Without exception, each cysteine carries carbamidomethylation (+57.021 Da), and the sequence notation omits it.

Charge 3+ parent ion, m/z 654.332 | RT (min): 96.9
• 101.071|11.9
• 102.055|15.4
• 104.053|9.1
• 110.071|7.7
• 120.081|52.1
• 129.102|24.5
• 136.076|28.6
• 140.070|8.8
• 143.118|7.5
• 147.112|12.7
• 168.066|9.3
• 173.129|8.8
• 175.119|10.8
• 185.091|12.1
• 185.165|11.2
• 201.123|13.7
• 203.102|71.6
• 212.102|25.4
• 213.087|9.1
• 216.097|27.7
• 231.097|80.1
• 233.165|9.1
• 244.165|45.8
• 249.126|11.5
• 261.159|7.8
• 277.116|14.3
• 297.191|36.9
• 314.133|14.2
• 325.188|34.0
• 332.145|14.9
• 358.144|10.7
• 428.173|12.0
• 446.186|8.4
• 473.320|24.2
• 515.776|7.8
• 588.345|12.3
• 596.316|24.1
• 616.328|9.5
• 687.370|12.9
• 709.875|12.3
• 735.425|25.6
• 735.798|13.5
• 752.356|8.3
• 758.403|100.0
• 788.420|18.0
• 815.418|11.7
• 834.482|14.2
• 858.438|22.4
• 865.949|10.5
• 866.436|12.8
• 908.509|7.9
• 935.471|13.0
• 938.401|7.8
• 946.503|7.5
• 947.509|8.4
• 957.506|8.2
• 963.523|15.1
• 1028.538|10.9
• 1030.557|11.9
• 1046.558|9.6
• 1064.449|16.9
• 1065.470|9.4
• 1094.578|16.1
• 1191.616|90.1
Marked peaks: 147.112 is y1+ +K, 473.320 is y4+ +GIR, 588.345 is y5+ +D, 834.482 is y7+ +VF, 963.523 is y8+ +E, 1094.578 is y9+ +M, 1191.616 is y10+ +P, 596.316 is y10++, 709.875 is y13++ +GGL, 758.403 is y14++ +P, 815.418 is y15++ +N, 865.949 is y16++ +T, 231.097 is b2+ +TE, 332.145 is b3+ +T, 446.186 is b4+ +N, 129.102 is y1-H2O+, 946.503 is y8-NH3+, 213.087 is b2-H2O+, 314.133 is b3-H2O+, 428.173 is b4-H2O+, 752.356 is b8-H2O+, 203.102 is a2+, 212.102 is NP internal, 216.097 is TN internal, 325.188 is PGGL internal, 358.144 is PME internal, 102.055 is imm(E), 104.053 is imm(M), 120.081 is imm(F), 947.509 is y8-NH3+ isotope
Top candidate: TETNPGGLPMEVFDGIRK (confidence 0.99)
Modified residues: none
Explained intensity: 62%
Cleavages seen: 11 of 17
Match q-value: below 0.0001
Observed mass: 1959.974 Da
Order not shown by the fragments: T1-E2, G6-L8, V12-F13, G15-R17

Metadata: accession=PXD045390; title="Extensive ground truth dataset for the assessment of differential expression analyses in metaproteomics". Cleavage enzyme: trypsin. For these measurements the instrument was Orbitrap Exploris 480 and fragmentation was done by HCD.